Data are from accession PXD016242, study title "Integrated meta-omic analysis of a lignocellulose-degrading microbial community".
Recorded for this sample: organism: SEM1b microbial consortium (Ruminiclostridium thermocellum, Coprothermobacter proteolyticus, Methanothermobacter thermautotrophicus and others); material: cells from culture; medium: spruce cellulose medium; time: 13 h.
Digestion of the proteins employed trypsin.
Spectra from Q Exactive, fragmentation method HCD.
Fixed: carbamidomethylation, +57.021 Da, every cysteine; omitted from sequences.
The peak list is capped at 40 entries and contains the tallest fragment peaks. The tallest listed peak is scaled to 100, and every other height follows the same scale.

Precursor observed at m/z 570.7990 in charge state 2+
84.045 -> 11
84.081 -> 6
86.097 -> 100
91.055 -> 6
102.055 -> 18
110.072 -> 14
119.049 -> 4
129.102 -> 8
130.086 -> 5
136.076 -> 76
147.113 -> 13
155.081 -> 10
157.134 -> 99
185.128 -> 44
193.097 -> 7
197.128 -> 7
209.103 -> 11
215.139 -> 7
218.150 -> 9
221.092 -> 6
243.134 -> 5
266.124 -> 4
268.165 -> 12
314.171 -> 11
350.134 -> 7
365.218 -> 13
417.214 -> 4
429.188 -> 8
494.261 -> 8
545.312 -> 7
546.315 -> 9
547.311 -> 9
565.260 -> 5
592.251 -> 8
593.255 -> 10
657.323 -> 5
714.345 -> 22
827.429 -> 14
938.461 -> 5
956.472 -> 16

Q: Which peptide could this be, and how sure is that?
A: AIELGYEFAK [0.99]

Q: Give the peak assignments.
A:
Imm-E-H2O	84.045
Imm-K-NH3	84.081
Imm-L/I	86.097
Imm-E	102.055
y1-H2O	129.102
y1-NH3	130.086
Imm-Y	136.076
y1	147.113
a2	157.134
b2	185.128
internal-GY-CO	193.097
internal-IE-CO	215.139
y2	218.150
internal-GY	221.092
internal-IE	243.134
b3	314.171
internal-GYE	350.134
y3	365.218
y4	494.261
y5	657.323
y6	714.345
y7	827.429
y8-H2O	938.461
y8	956.472

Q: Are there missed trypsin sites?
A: No site was missed.

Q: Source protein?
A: Ketoisovalerate oxidoreductase subunit VorA (VOR) (2-oxoisovalerate oxidoreductase alpha chain) (2-oxoisovalerateferredoxin reductase subunit alpha) (COPRO5265_0787, B5Y8N7, Coprothermobacter proteolyticus), residues 170 to 179.

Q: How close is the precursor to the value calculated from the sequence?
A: The calculated m/z is 570.8004, so the error is -2.5 ppm.

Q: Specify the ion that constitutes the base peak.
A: m/z 86.097 is due to Imm-L/I, that is, the immonium ion of leucine or isoleucine.